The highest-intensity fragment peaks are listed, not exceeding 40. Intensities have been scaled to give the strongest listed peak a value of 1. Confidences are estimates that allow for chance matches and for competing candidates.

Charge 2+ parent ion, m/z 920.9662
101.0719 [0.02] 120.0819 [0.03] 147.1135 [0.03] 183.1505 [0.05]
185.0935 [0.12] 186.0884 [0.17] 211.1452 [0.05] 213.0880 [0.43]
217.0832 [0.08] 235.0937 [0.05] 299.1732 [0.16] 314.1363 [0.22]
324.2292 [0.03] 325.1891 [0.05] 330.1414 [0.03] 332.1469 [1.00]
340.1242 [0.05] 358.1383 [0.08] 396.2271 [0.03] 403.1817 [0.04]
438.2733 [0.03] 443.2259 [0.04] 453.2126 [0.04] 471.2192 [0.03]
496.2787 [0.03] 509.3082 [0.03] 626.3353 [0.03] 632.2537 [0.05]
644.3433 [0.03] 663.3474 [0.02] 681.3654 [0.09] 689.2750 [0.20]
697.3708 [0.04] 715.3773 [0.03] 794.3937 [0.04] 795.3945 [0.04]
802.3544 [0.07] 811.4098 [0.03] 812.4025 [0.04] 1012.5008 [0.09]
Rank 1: GQILTMANPIIGN[+0.9840]GGAPDT
Confidence: very high, 99%
Error: +7.7 ppm
Backbone bonds with an ion: 11 of 18
From protein: Carbamoyl-phosphate synthase [ammonia], mitochondrial (CPS1, P31327)
Taxon: Homo sapiens
Neutral mass: 1839.918 Da
Identified fragments: 235.0937 is y2, 332.1469 is y3, 403.1817 is y4, 632.2537 is y7, 689.2750 is y8, 802.3544 is y9, 1012.5008 is y11, 186.0884 is b2, 299.1732 is b3, 644.3433 is b6, 715.3773 is b7, 217.0832 is y2-H2O, 314.1363 is y3-H2O, 496.2787 is b5-NH3, 626.3353 is b6-H2O, 697.3708 is b7-H2O, 811.4098 is b8-H2O, 812.4025 is b8-NH3, 183.1505 is int(PI-CO), 185.0935 is int(PD-CO), 211.1452 is int(PI), 213.0880 is int(PD), 324.2292 is int(PII), 325.1891 is int(NPI), 396.2271 is int(ANPI), 438.2733 is int(NPII), 101.0719 is imm Q

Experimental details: The sample comes from Homo sapiens. Sample details: method: Q Exactive, LC-MS/MS. The experiment used HCD for fragmentation.